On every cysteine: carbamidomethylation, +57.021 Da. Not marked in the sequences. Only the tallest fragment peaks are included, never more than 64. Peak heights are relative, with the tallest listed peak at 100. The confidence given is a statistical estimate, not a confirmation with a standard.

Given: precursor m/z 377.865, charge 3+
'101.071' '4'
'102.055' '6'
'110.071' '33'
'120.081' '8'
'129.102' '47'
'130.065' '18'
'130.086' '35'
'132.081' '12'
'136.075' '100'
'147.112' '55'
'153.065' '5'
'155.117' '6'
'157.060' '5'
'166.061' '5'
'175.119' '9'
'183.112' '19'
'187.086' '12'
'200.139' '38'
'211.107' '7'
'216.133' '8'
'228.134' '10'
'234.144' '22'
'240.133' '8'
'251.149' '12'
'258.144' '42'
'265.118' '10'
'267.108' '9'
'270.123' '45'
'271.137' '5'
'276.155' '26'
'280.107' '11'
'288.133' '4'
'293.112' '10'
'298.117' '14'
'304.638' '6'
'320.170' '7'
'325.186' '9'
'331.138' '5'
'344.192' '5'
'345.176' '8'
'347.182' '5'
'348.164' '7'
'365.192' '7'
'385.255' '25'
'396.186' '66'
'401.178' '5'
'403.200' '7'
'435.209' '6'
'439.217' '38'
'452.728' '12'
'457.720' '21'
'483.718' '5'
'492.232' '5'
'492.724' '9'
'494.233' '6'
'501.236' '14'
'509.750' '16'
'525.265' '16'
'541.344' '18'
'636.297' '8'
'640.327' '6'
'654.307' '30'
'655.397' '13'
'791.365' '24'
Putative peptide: LNLHEYQSK (high)
Theoretical neutral mass: 1130.5720 Da | Intensity explained: 58% | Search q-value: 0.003 | Protein match: Succinate--CoA ligase [GDP-forming] subunit beta, mitochondrial (scsB, Q869S7) | Position in protein: 27-35 | Neutral mass: 1130.573 Da | Termini: one end was not made by the enzyme | Stretches of unproven order: Y6-Q7
Marked peaks:
- immonium Y, 136.075
- y(6)++, 396.186
- y(1)+, 147.112
- y(1)-H2O+, 129.102
- a(2)+, 200.139
- y(1)-NH3+, 130.086
- immonium H, 110.071
- y(5)+, 654.307
- y(6)+, 791.365
- y(2)+, 234.144
- y(4)+, 525.265
- y(8)++, 509.750
- y(8)-NH3++, 501.236
- int(LH), 251.149
- y(7)++, 452.728
- int(EY), 293.112
- b(2)+, 228.134
- int(EY-CO), 265.118
- int(HE), 267.108
- y(2)-H2O+, 216.133
- y(3)-NH3+, 345.176
- y(5)-H2O+, 636.297
- int(NLH), 365.192
- b(2)-NH3+, 211.107
- int(NLHE), 494.233
- immonium E, 102.055
- y(3)-H2O+, 344.192
- immonium Q, 101.071

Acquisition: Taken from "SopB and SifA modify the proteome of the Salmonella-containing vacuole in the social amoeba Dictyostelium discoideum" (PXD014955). Organisms in this study: Dictyostelium discoideum and Salmonella enterica subsp. enterica serovar Typhimurium str. 14028S. Conditions of this sample: fraction: gel slice 6. Protease for the digest: trypsin. Instrument used: Q Exactive. Fragmentation used: HCD.